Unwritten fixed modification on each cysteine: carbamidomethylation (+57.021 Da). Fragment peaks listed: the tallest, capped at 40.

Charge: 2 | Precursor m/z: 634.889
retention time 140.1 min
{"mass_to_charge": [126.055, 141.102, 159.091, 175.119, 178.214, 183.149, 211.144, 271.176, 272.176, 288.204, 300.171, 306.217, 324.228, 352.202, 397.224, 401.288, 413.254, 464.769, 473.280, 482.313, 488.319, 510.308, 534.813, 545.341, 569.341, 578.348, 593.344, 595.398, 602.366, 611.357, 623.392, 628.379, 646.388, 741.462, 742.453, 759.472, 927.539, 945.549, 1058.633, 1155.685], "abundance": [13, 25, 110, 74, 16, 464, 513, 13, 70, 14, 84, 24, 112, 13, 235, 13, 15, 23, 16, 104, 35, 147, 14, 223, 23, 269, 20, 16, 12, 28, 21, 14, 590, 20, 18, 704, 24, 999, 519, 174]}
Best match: IPLWLTGSLLR
P(correct): 99%
Chemical formula: C61H101N15O14; Matched intensity: 98%; Backbone bonds with an ion: 10 of 10; Protein match: Retinoid isomerohydrolase (RPE65, Q16518); Residues: 34-44; Residues the ladder does not order: none
Peak annotations:
m/z 159.091: immonium W
m/z 175.119: y1
m/z 183.149: a2
m/z 211.144: b2
m/z 271.176: y2-NH3
m/z 272.176: internal-LW-CO
m/z 288.204: y2
m/z 300.171: internal-LW
m/z 306.217: b3-H2O
m/z 324.228: b3
m/z 397.224: internal-PLW
m/z 401.288: y3
m/z 413.254: internal-LWL
m/z 464.769: y8-NH3++
m/z 473.280: y8++
m/z 482.313: a4
m/z 488.319: y4
m/z 510.308: b4
m/z 545.341: y5
m/z 569.341: y10-H2O++
m/z 578.348: y10++
m/z 595.398: a5
m/z 611.357: internal-PLWLT
m/z 623.392: b5
m/z 628.379: y6-H2O
m/z 646.388: y6
m/z 741.462: y7-H2O
m/z 742.453: y7-NH3
m/z 759.472: y7
m/z 927.539: y8-H2O
m/z 945.549: y8
m/z 1058.633: y9
m/z 1155.685: y10

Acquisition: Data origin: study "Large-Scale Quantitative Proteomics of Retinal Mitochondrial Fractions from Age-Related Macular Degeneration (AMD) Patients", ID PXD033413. Sample species: Homo sapiens. Recorded for this sample: material: retinal pigment epithelium, organelle-enriched fraction; clinical group: early AMD (Minnesota Grading System stage 2). Digestion enzyme: trypsin. For these measurements the instrument was Orbitrap Fusion Lumos.